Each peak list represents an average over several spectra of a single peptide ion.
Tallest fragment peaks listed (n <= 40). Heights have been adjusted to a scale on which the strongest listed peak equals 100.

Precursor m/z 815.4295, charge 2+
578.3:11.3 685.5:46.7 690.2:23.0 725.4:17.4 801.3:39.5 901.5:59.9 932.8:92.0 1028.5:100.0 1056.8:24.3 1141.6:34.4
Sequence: VM(+15.99)NQLLTEIDGVGPK
Probability correct: 60%
Explained peaks: 685.5 y7; 1028.5 y10; 1141.6 y11

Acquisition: Species: Plasmodium falciparum. How were the ions fragmented? By CID. Fragments were measured at unit resolution, so match them within 0.5 m/z.